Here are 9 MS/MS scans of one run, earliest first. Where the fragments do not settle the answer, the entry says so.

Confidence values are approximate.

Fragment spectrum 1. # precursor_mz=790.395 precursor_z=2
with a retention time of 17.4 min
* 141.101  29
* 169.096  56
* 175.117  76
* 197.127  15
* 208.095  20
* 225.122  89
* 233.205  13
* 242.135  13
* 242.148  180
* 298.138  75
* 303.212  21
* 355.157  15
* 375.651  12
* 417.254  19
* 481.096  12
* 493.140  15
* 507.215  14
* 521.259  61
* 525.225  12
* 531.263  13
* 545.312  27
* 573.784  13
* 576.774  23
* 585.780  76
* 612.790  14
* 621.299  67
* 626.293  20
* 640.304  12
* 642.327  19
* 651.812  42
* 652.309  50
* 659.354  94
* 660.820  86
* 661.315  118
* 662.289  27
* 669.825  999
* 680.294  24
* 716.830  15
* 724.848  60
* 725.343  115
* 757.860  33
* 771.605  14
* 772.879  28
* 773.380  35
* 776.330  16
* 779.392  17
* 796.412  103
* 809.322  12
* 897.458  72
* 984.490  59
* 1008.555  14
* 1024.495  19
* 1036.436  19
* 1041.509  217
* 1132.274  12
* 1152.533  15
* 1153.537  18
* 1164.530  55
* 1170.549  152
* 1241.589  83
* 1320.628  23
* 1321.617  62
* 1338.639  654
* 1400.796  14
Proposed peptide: LQPAEGSTHNQNKR
P(correct): 0.99
Modifications: none; Chemical formula: C64H106N24O23; Calculated monoisotopic mass: 1578.7863 Da; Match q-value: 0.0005; Source protein: Large ribosomal subunit protein uL15 (rplO, A5FN02); Order taken from the database: L1-Q2
Assignments: PA-CO internal (141.101), PA internal (169.096), y1 (175.117), b2-NH3 (225.122), b2 (242.148), PAE internal (298.138), y2 (303.212), PAEG internal (355.157), y3 (417.254), y9^2+ (521.259), y4 (545.312), y10-H2O^2+ (576.774), y10^2+ (585.780), y11-NH3^2+ (612.790), y11^2+ (621.299), y5-NH3 (642.327), y5 (659.354), y12-H2O^2+ (660.820), y12-NH3^2+ (661.315), y12^2+ (669.825), y13-H2O^2+ (724.848), y13-NH3^2+ (725.343), y6-NH3 (779.392), y6 (796.412), y7 (897.458), y8 (984.490), y9 (1041.509), y10-H2O (1152.533), y10-NH3 (1153.537), y10 (1170.549), y11 (1241.589), y12-H2O (1320.628), y12-NH3 (1321.617), y12 (1338.639)

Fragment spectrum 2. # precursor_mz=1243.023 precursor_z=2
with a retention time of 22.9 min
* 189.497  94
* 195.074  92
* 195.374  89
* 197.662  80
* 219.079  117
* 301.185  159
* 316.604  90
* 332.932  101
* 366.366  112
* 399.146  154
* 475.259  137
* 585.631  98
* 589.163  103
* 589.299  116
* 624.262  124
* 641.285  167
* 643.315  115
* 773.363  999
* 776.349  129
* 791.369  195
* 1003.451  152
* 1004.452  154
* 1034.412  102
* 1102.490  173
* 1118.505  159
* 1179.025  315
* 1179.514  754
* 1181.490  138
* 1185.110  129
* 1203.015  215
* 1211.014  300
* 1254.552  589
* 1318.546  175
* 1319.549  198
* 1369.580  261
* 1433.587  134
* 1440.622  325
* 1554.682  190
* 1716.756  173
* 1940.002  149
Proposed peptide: M(ox)AEDKNYLADHNM(diox)EWNGGSVR
P(correct): 0.25
Could also be: M(ox)AEDKNYLADHNMEW(diox)NGGSVR (0.15); something else (0.60)
Localization is not certain.
Assignments (first sequence): b2 (219.079), b4-CH4SO (399.146), y5 (475.259), y6 (589.299), b6-CH4SO (641.285), y17-NH3^2+ (1003.451), b17^2+ (1034.412), y10 (1181.490), precursor-CH4SO^2+ (1211.014), y11 (1318.546), y11 isotope (1319.549), y12 (1433.587)

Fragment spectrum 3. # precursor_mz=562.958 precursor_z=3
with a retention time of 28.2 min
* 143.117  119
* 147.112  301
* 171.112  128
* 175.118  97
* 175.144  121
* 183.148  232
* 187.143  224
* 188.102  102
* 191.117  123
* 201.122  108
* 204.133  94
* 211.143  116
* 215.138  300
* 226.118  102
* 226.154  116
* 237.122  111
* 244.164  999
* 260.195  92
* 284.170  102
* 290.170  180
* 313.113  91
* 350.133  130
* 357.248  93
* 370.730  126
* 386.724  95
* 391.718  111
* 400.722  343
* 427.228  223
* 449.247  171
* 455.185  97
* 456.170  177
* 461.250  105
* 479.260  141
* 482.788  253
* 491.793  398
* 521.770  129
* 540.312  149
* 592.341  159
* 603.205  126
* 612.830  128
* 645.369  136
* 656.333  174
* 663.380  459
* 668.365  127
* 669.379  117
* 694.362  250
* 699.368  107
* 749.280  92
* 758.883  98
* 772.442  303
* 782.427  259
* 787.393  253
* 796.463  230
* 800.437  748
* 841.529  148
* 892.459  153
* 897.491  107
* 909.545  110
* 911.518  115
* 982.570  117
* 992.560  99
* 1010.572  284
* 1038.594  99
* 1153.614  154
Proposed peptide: unknown

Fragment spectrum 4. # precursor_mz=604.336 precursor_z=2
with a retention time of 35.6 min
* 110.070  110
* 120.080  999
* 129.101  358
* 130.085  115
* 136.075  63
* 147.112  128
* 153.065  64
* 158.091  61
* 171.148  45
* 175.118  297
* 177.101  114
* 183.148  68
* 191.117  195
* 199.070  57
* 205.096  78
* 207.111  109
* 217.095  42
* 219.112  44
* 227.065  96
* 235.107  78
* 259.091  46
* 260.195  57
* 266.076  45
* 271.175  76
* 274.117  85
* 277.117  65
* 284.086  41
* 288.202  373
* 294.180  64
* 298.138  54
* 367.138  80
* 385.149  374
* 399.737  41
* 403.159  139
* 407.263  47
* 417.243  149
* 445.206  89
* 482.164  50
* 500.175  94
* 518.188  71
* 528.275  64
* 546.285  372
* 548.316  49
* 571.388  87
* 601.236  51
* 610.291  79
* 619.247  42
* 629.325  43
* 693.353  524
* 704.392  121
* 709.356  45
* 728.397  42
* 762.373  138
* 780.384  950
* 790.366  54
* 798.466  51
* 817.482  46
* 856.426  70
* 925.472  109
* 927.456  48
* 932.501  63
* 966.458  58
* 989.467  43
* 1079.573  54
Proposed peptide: KFDLPAEFLK
P(correct): 0.95
Modifications: none; Chemical formula: C59H90N12O15; Calculated monoisotopic mass: 1206.6649 Da; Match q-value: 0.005; Source protein: Trigger factor, N-terminal domain protein (Fjoh_1701, A5FJ86); Order taken from the database: P5-E7
Assignments: F immonium (120.080), y1-H2O (129.101), y1-NH3 (130.085), y1 (147.112), y2 (260.195), y3 (407.263), y6 (704.392), y7 (817.482), y8 (932.501), y9 (1079.573)

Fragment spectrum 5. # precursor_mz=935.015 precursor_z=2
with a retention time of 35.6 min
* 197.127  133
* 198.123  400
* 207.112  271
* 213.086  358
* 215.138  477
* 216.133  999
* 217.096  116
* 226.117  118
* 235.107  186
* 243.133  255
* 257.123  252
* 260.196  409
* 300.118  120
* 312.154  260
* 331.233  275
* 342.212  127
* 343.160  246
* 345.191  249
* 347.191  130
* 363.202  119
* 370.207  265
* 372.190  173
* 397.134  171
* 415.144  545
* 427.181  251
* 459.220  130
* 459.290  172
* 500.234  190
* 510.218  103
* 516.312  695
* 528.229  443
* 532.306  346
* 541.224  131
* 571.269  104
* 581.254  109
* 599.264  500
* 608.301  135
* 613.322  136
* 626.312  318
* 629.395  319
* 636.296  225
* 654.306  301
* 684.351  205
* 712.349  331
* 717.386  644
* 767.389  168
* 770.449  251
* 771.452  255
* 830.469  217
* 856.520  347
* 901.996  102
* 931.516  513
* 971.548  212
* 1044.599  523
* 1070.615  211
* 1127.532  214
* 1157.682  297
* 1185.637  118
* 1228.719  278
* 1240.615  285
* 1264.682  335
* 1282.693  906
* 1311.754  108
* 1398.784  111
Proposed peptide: LPDSDLAIITIGQGKDGK(me2)
P(correct): 0.15
Could also be: LPDSDLAIITIGQGK(me2)DGK (0.10); something else (0.75)
Localization is not certain.
Assignments (first sequence): y2-NH3 (215.138), PDS internal (300.118), y3 (347.191), PDSD internal (415.144), a5 (500.234), b5-H2O (510.218), b5 (528.229), y5 (532.306), PDSDLA internal (599.264), a7 (684.351), b7 (712.349), y7 (717.386), y8 (830.469), y9 (931.516), y10 (1044.599), y11 (1157.682), y12 (1228.719)

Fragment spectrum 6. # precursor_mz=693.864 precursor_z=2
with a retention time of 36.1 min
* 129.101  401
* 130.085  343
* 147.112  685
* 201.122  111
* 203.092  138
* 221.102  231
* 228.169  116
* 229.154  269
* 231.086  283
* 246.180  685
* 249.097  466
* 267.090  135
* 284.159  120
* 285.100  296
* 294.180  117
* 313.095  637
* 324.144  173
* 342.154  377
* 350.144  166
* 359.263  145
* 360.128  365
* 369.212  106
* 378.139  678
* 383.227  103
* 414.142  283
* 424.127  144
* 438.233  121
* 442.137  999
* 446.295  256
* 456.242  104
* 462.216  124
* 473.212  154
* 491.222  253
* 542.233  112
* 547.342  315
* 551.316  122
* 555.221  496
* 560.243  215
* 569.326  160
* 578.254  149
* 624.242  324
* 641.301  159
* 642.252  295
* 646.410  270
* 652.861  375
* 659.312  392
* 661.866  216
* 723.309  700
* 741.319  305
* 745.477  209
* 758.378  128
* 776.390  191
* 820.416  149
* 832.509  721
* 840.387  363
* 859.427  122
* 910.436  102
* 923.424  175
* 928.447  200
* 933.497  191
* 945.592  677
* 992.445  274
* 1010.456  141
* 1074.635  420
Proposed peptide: (fo)-MH(ox)ELSVVTSIVK
P(correct): 0.80
Could also be: (fo)-M(ox)HELSVVTSIVK (0.10)
Localization is not certain.
Source protein: Hydrogenase maturation factor HypA (hypA, A5FD03)
Assignments (first sequence): y1-H2O (129.101), y1-NH3 (130.085), y1 (147.112), LS internal (201.122), y2-H2O (228.169), y2-NH3 (229.154), y2 (246.180), a2 (285.100), b2 (313.095), y3 (359.263), a3 (414.142), b3-H2O (424.127), b3 (442.137), y4 (446.295), b8-H2O^2+ (462.216), y5 (547.342), b4 (555.221), b5-H2O (624.242), b5 (642.252), y6 (646.410), b6-H2O (723.309), b6 (741.319), y7 (745.477), y8 (832.509), b7 (840.387), b8-H2O (923.424), y9 (945.592), b9-H2O (1010.456), y10 (1074.635)

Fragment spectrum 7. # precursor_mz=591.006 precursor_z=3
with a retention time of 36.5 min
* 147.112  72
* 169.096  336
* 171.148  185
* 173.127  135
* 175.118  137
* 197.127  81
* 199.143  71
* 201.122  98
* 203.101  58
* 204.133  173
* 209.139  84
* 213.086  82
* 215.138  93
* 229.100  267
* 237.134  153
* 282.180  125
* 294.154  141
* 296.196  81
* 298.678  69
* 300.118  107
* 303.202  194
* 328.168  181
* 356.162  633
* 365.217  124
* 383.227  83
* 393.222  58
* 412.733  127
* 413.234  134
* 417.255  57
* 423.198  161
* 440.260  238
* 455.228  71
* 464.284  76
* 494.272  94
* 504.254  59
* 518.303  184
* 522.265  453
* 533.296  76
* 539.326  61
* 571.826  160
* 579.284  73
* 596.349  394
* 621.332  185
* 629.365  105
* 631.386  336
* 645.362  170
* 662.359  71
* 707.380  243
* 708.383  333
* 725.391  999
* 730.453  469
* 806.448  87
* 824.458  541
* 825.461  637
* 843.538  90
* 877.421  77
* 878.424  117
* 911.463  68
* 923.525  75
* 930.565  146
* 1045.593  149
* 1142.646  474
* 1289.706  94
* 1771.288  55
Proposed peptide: PAITVFPDSIVLTNKR
P(correct): 0.99
Modifications: none; Chemical formula: C81H135N21O23; Calculated monoisotopic mass: 1770.0040 Da; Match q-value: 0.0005; Source protein: YokE-like PH domain-containing protein (Fjoh_1370, A5FK72); Order taken from the database: P1-A2, N14-K15
Assignments: b2 (169.096), y1 (175.118), b3 (282.180), PDS internal (300.118), b4-H2O (365.217), b4 (383.227), y3 (417.255), b5-H2O (464.284), y4 (518.303), y10^2+ (571.826), b6 (629.365), y5 (631.386), y11^2+ (645.362), y6 (730.453), y7 (843.538), y8 (930.565), y9 (1045.593), y10 (1142.646), y11 (1289.706)

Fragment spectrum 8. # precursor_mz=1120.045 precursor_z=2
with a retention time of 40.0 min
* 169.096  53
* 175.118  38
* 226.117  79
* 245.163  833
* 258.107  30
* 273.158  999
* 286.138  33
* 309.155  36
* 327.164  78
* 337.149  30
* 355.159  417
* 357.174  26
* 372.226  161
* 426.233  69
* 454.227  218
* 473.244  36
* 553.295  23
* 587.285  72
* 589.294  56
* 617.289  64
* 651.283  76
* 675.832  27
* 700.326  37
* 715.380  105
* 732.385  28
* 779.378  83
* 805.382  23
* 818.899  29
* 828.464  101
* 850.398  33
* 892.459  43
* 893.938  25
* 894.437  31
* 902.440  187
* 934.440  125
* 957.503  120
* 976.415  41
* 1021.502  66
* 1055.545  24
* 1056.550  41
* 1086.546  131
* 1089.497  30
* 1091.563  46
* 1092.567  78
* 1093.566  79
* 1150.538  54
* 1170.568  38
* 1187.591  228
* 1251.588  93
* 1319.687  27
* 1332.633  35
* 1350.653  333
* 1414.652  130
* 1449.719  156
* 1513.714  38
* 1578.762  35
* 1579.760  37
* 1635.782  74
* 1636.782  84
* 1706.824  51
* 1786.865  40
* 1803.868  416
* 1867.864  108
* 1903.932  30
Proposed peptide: (+26)-VFVPAGEVYTEEIKNSQM(ox)R
P(correct): 0.85
Could also be: something else (0.15)
Modifications: an acetaldehyde adduct on the N-terminus and oxidation on M18; Calculated monoisotopic mass: 2238.0991 Da; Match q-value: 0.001; Source protein: Dihydrolipoamide acetyltransferase component of pyruvate dehydrogenase complex (Fjoh_1552, A5FJN7); Order taken from the database: V1-F2, P4-A5, G6-E7, N15-M18
Assignments: PA internal (169.096), y1 (175.118), PAG internal (226.117), a2 (245.163), AGE internal (258.107), b2 (273.158), GEV internal (286.138), PAGE internal (355.159), AGEV internal (357.174), b3 (372.226), PAGEV internal (454.227), y4-CH4SO (473.244), y5-CH4SO (587.285), y10-H2O^2+ (617.289), y5 (651.283), y6-CH4SO (715.380), y6 (779.378), y7-CH4SO (828.464), y14^2+ (850.398), y7 (892.459), y16-CH4SO^2+ (902.440), y16^2+ (934.440), y8-CH4SO (957.503), y8 (1021.502), y9-CH4SO (1086.546), y9 (1150.538), y10-CH4SO (1187.591), y10 (1251.588), y11-CH4SO (1350.653), y11 (1414.652), y12-CH4SO (1449.719), y12 (1513.714), y13-CH4SO (1578.762), y13-CH4SO isotope (1579.760), y14-CH4SO (1635.782), y14-CH4SO isotope (1636.782), y15-CH4SO (1706.824), y16-CH4SO (1803.868), y16 (1867.864)

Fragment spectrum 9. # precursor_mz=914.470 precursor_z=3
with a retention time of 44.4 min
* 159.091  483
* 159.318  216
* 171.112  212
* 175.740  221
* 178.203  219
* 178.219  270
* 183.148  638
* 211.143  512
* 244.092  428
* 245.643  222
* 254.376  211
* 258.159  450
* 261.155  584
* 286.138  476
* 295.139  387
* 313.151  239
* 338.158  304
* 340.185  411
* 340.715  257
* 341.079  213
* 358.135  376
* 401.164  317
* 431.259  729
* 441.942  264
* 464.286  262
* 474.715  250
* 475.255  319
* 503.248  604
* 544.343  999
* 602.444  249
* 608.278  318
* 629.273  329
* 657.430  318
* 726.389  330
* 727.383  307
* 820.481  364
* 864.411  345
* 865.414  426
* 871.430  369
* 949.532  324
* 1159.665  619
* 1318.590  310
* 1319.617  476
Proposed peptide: N(deam)QNIHKEPTNLYEPIEYILGLGGK
P(correct): 0.90
Could also be: NQ(deam)NIHKEPTNLYEPIEYILGLGGK (0.05)
Localization is not certain.
Modifications: deamidation on N1; Chemical formula: C124H193N31O39; Calculated monoisotopic mass: 2740.4072 Da; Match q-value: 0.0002; Source protein: Polyprenyl synthetase (Fjoh_1263, A5FKH2); Order taken from the database: N1-Q2, I4-H5, K6-E7, P8-L11, Y12-E13, P14-I15, G20-L21, G22-K24
Assignments (first sequence): b2 (244.092), y3 (261.155), PTN-H2O internal (295.139), PTN internal (313.151), EPI internal (340.185), b3 (358.135), y5 (431.259), LYEP internal (503.248), y6 (544.343), b5 (608.278), y7 (657.430), y13^2+ (726.389), y8 (820.481), b7 (865.414), y9 (949.532), y11 (1159.665)

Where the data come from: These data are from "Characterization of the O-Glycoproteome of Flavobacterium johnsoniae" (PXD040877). The sample analysed here came from Flavobacterium johnsoniae UW101. Experimental condition: strain: UW101; material: soluble fraction; extract: SDS-PAGE gel bands, trypsin digest. Enzyme: trypsin. Acquisition instrument: Orbitrap Fusion Lumos.